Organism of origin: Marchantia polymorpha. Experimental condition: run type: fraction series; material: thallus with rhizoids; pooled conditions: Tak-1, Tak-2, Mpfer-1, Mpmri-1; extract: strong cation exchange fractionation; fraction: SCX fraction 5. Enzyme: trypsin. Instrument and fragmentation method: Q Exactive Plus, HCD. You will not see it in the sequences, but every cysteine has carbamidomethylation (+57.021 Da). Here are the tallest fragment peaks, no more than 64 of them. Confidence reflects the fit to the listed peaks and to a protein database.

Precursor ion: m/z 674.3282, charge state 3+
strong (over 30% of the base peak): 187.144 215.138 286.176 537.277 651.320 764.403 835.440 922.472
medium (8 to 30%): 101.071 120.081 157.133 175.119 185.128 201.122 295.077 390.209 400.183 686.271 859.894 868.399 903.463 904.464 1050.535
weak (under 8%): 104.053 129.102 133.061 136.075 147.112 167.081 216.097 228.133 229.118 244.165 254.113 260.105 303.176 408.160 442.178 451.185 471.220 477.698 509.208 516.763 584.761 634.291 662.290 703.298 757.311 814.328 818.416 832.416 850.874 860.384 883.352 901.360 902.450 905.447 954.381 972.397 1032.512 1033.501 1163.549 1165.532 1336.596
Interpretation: TLAPSSQGNDQSALNFSQR
Match probability: 0.99
Modifications: none | Molecular formula: C83H133N27O32 | Theoretical neutral mass: 2019.9610 Da | Stretches of unproven order: T1-L2, P4-D10
Peak annotations:
- y1, 175.12
- y2, 303.18
- y3, 390.21
- y4, 537.28
- y5, 651.32
- y6, 764.40
- y7, 835.44
- y8, 922.47
- y9, 1050.54
- y16 2+, 868.40
- b2, 215.14
- b3, 286.18
- y5-NH3, 634.29
- y7-NH3, 818.42
- y8-H2O, 904.46
- y8-NH3, 905.45
- y9-H2O, 1032.51
- y9-NH3, 1033.50
- y9-H2O 2+, 516.76
- y16-NH3 2+, 859.89
- a2, 187.14
- int(LA-CO), 157.13
- int(LA), 185.13
- int(SQ), 216.10
- int(LN), 228.13
- int(PSSQ), 400.18
- imm(Q), 101.07
- imm(F), 120.08